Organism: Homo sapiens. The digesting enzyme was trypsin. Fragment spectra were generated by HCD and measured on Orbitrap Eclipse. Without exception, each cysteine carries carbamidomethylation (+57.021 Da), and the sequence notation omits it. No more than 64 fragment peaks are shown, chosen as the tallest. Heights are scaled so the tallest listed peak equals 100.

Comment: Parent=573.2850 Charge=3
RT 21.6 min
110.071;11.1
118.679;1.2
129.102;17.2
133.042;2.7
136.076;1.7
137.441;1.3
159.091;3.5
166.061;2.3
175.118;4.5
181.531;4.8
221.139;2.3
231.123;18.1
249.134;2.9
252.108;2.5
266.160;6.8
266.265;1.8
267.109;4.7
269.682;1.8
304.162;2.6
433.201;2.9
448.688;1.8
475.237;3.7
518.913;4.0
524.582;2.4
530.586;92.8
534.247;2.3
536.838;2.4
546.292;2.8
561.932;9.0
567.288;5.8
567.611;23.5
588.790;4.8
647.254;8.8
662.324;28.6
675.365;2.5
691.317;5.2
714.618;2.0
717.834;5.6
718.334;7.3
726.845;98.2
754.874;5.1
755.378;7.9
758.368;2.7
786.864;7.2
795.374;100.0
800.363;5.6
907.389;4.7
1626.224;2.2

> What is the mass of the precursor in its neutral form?
The value is 1716.833 Da, the product of (m/z − 1.00728) and 3.

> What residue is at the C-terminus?
R, that is, arginine.

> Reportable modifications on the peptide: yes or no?
Modifications to report: none.

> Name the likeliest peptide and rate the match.
KHEFIRSESENWR
Estimated confidence: 99%
Other contenders: n/a

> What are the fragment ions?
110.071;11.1 [imm(H)]
118.679;1.2 [?]
129.102;17.2 [?]
133.042;2.7 [?]
136.076;1.7 [?]
137.441;1.3 [?]
159.091;3.5 [imm(W)]
166.061;2.3 [?]
175.118;4.5 [y1]
181.531;4.8 [?]
221.139;2.3 [?]
231.123;18.1 [?]
249.134;2.9 [b2-NH3]
252.108;2.5 [?]
266.160;6.8 [b2]
266.265;1.8 [?]
267.109;4.7 [internal-HE]
269.682;1.8 [?]
304.162;2.6 [?]
433.201;2.9 [?]
448.688;1.8 [?]
475.237;3.7 [y3]
518.913;4.0 [?]
524.582;2.4 [?]
530.586;92.8 [y12³⁺]
534.247;2.3 [?]
536.838;2.4 [?]
546.292;2.8 [?]
561.932;9.0 [?]
567.288;5.8 [?]
567.611;23.5 [prec-NH3³⁺]
588.790;4.8 [y9²⁺]
647.254;8.8 [?]
662.324;28.6 [y10²⁺]
675.365;2.5 [?]
691.317;5.2 [y5]
714.618;2.0 [?]
717.834;5.6 [y11-H2O²⁺]
718.334;7.3 [y11-NH3²⁺]
726.845;98.2 [y11²⁺]
754.874;5.1 [?]
755.378;7.9 [?]
758.368;2.7 [?]
786.864;7.2 [y12-NH3²⁺]
795.374;100.0 [y12²⁺]
800.363;5.6 [?]
907.389;4.7 [y7]
1626.224;2.2 [?]